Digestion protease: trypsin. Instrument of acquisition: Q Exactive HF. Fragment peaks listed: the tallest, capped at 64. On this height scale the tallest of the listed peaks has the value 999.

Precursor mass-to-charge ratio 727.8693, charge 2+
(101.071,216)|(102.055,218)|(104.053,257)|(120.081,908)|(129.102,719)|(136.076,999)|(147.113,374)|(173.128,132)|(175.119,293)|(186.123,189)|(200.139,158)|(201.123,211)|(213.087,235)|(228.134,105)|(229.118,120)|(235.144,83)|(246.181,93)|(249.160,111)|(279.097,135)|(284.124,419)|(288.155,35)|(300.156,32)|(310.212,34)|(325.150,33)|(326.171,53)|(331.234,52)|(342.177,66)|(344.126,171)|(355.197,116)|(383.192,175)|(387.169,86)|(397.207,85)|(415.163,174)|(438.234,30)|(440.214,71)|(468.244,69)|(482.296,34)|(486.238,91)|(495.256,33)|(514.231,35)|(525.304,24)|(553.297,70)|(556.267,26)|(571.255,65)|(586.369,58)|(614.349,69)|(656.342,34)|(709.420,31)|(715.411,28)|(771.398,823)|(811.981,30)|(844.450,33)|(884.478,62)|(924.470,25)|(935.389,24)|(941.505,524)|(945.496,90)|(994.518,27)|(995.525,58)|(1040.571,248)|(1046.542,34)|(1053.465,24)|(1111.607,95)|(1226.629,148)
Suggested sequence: MPN[Deamidated]AVGIPEEQLR (prob. 0.99)
Modified residues: deamidation on N3 | Chemical formula: C62H103N17O21S | Calculated monoisotopic mass: 1453.7235 Da | Share of listed intensity explained: 44% | Bond coverage: 7 of 12 | Order taken from the database: M1-P2, P8-L12
What each peak is:
ion	m/z
imm(Q)	101.071
imm(E)	102.055
imm(M)	104.053
y1	175.119
internal AVG	228.134
internal PN[Deamidated]A	284.124
b3	344.126
internal PN[Deamidated]AV	383.192
a4	387.169
internal GIPE	397.207
b4	415.163
internal PN[Deamidated]AVG	440.214
a5	486.238
b5	514.231
internal PN[Deamidated]AVGI	553.297
b6	571.255
y6	771.398
y7	884.478
y8-NH3	924.470
y8	941.505
y9	1040.571
y10	1111.607
y11	1226.629